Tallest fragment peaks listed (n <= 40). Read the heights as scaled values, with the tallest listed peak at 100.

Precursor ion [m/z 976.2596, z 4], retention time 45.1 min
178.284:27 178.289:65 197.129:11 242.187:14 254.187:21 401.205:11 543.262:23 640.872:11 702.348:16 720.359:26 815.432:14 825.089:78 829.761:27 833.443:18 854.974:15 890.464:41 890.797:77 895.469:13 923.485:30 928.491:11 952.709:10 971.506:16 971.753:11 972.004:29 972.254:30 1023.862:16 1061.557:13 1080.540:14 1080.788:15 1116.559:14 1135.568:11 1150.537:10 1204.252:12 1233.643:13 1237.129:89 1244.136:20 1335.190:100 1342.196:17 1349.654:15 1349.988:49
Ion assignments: y(26)²⁺ at 1335.190, y(24)²⁺ at 1237.129, y(24)³⁺ at 825.089, b(8) at 890.464, y(27)³⁺ at 923.485, parent-NH3⁴⁺ M+1 at 972.254, parent-NH3⁴⁺ at 972.004, b(6) at 720.359, b(7) at 833.443, y(30)³⁺ at 1023.862, b(6)-H2O at 702.348, b(7)-H2O at 815.432, b(10)-H2O at 1116.559, y(31)³⁺ at 1061.557, b(11) at 1233.643, int GTE[Methyl]V at 401.205, int VP at 197.129, parent-H2O⁴⁺ at 971.753
Possible sequences:
1. EQLSYVIGTE[Methyl]VPVPGGEASAIQSVHITHVEDAANTLR (35%)
2. something else (65%)
Measured neutral mass: 3901.009 Da

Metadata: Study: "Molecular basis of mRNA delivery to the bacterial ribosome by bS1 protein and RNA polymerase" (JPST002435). In terms of species, the sample is from Escherichia coli. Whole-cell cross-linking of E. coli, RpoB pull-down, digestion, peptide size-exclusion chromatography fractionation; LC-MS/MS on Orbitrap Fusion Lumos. Experimental condition: fraction: peptide SEC fraction 5. Cleaved with trypsin. Note that the data were acquired on Orbitrap Fusion Lumos with HCD fragmentation.